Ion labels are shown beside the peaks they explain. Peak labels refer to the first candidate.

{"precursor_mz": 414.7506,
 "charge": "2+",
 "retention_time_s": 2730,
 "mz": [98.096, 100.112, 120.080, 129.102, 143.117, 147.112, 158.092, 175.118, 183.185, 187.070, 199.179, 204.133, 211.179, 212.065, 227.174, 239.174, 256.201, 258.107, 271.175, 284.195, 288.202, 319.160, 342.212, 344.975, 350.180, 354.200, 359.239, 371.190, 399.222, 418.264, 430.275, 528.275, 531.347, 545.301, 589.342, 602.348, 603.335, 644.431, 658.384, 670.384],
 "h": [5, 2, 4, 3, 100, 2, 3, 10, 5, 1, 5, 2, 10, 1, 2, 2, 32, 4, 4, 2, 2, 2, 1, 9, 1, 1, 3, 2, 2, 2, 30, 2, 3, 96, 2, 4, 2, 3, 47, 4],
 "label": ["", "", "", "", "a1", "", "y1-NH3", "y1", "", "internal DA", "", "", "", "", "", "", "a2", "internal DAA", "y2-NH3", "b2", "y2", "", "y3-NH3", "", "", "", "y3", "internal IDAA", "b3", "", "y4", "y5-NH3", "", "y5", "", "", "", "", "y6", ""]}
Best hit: [Carbamidomethyl]-IIDAALR 0.85 / none of these 0.15
Mods: carbamidomethylation on the N-terminus
Mass error: +0.2 ppm
Explained intensity: 82%
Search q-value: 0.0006
Source protein: Cytochrome c oxidase subunit 5A, mitochondrial (COX5A, P20674)
Residues: 88-94
Taxon: Homo sapiens
Observed mass: 827.487 Da
Residues whose order the peaks leave open: none

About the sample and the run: Species: Homo sapiens. Proteins were subjected to digestion with trypsin. Setup: Orbitrap Fusion Lumos, HCD.